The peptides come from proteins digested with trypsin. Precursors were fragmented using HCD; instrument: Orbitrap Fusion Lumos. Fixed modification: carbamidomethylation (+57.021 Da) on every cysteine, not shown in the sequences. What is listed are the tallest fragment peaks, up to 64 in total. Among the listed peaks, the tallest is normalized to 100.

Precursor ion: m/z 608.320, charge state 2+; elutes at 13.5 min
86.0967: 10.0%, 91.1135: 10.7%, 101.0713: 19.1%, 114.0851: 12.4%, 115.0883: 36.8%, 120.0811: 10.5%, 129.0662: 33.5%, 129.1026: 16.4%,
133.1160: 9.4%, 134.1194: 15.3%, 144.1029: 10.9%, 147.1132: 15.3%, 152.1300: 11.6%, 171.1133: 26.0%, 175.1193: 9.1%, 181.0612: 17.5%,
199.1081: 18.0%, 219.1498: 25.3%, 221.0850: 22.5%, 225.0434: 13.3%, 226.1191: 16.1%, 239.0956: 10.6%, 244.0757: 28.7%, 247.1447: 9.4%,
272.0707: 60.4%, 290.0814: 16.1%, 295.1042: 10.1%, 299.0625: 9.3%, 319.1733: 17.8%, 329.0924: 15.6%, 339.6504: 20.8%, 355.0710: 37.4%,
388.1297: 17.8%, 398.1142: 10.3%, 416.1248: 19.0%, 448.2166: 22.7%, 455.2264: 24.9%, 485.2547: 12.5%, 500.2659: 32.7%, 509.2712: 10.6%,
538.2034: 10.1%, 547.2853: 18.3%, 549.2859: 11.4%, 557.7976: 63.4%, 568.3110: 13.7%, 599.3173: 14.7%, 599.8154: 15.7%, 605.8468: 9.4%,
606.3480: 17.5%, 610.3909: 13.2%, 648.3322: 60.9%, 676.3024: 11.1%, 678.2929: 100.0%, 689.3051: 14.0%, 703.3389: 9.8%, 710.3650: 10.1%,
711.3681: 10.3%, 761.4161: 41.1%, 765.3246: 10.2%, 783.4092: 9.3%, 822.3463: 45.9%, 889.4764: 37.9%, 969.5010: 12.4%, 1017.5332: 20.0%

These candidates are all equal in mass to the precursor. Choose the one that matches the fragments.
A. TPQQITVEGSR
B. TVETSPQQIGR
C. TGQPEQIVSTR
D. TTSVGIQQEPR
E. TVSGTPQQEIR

Chosen: A (TPQQITVEGSR).

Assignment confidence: 99%
Ion assignments: y1 = 175.1193 | y3 = 319.1733 | y4 = 448.2166 | y5 = 547.2853 | y6 = 648.3322 | y7 = 761.4161 | y8 = 889.4764 | y9 = 1017.5332 | y9++ = 509.2712 | y10++ = 557.7976 | b2 = 199.1081 | b4 = 455.2264 | b5 = 568.3110 | y9-H2O++ = 500.2659 | y10-NH3++ = 549.2859 | a2 = 171.1133 | parent-H2O++ = 599.3173 | immonium L/I = 86.0967 | immonium Q = 101.0713 | parent-H2O++ isotope = 599.8154